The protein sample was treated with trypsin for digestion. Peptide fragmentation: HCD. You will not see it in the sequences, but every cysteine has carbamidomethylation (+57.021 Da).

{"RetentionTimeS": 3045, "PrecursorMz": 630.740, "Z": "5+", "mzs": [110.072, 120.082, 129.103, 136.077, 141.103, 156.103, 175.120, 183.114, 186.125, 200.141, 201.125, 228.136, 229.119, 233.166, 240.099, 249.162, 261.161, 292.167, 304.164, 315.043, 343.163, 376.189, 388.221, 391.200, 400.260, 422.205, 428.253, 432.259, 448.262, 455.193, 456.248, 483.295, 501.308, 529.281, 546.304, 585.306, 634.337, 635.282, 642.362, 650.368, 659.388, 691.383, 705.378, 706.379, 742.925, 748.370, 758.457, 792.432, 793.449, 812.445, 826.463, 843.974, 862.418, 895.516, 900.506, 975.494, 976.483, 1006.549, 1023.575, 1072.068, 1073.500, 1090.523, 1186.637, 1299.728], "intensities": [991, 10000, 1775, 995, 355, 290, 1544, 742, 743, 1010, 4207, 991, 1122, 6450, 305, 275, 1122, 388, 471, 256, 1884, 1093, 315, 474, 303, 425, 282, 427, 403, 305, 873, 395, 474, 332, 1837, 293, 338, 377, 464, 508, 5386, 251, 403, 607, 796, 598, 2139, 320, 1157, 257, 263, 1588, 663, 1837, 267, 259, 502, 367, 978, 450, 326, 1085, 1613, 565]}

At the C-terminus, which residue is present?
Arginine (R)

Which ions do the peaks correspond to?
m/z 175.120: y1
m/z 304.164: y2
m/z 432.259: y3
m/z 546.304: y4
m/z 659.388: y5
m/z 758.457: y6
m/z 895.516: y7
m/z 448.262: y7 2+
m/z 1023.575: y8
m/z 1186.637: y9
m/z 1299.728: y10
m/z 650.368: y10 2+
m/z 742.925: y12 2+
m/z 793.449: y13 2+
m/z 843.974: y14 2+
m/z 1072.068: y18 2+
m/z 261.161: b2
m/z 376.189: b3
m/z 529.281: y4-NH3
m/z 642.362: y5-NH3
m/z 1006.549: y8-NH3
m/z 585.306: b5-H2O
m/z 233.166: a2
m/z 186.125: int. GK
m/z 200.141: int. IN-CO
m/z 201.125: int. LD-CO
m/z 228.136: int. IN
m/z 229.119: int. LD
m/z 292.167: int. YK
m/z 343.163: int. DIN
m/z 388.221: int. TTGK
m/z 391.200: int. NLY
m/z 400.260: int. TGKI
m/z 456.248: int. LDIN
m/z 110.072: immonium H
m/z 120.082: immonium F
m/z 136.077: immonium Y

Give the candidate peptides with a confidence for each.
FLDINLYKDNNITTGKIYQHVINKER (90%)

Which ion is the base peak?
mz=120.082; ion=immonium F; description=the immonium ion of phenylalanine